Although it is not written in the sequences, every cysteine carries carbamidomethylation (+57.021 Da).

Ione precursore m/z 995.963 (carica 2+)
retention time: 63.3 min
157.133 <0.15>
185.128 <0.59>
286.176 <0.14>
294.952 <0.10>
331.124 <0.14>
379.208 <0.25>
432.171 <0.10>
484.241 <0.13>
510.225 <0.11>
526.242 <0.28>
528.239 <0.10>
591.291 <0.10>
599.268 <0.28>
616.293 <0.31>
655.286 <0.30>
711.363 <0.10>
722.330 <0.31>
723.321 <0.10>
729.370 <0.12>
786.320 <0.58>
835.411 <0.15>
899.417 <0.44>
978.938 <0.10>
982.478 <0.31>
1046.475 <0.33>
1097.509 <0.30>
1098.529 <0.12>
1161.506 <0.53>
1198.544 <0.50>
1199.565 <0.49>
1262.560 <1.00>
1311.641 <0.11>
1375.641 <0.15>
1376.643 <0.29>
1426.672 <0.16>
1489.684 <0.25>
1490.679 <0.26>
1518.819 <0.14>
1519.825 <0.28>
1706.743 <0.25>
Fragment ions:
157.13  a2+
185.13  b2+
286.18  b3+
331.12  SEN internal
379.21  y3+
432.17  TSEN internal
484.24  b5-H2O+
526.24  y4+
591.29  y5-CH4SO+
599.27  b6-NH3+
616.29  b6+
655.29  y5+
711.36  b7-H2O+
722.33  y6-CH4SO+
729.37  b7+
786.32  y6+
835.41  y7-CH4SO+
899.42  y7+
982.48  y8-CH4SO+
1046.48  y8+
1097.51  y9-CH4SO+
1161.51  y9+
1262.56  y10+
1311.64  y11-CH4SO+
1375.64  y11+
1489.68  y12+
1490.68  y12+ M+1
Peptide call: IATSENLTDFLMEM(ox)GFR
Assignment confidence: confident
Modifications: oxidation on M14 | Chemical formula: C86H135N21O29S2 | Monoisotopic mass: 1989.9176 Da | Bonds covered: 12 of 16 | From protein: Mediator of RNA polymerase II transcription subunit 18 (MED18, Q9BUE0) | Location: 108-124 | Taxon: Homo sapiens | Residues whose order the peaks leave open: I1-A2, S4-E5, G15-R17

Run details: The sample was prepared from Homo sapiens. Acquired with HCD fragmentation.